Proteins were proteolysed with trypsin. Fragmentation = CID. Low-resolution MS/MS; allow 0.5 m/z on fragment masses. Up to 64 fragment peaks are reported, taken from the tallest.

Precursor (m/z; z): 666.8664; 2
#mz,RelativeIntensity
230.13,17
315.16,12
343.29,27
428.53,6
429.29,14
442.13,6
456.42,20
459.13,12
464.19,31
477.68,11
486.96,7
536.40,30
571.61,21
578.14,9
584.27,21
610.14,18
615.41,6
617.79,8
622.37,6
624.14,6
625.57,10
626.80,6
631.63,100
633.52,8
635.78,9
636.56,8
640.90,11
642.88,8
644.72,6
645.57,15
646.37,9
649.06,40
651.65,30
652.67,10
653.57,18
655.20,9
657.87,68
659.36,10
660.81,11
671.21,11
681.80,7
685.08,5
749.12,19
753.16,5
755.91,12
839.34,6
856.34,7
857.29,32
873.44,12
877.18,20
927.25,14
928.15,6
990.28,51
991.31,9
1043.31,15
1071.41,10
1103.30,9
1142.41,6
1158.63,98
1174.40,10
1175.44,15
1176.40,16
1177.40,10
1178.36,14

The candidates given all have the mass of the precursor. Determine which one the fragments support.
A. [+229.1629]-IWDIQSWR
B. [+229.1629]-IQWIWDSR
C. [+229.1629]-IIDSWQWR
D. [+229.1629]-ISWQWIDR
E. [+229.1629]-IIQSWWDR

E; [+229.1629]-IIQSWWDR. b and y ion matches: 4 for A, 5 for B, 6 for C, 4 for D and 10 for E.

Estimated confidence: near certain, 99%
What each peak is:
- 749.12: y5
- 877.18: y6
- 990.28: y7
- 584.27: b3
- 671.21: b4
- 857.29: b5
- 1043.31: b6
- 1158.63: b7
- 839.34: b5-H2O
- 315.16: a1
- 657.87: p-H2O²⁺
- 991.31: y7 iso1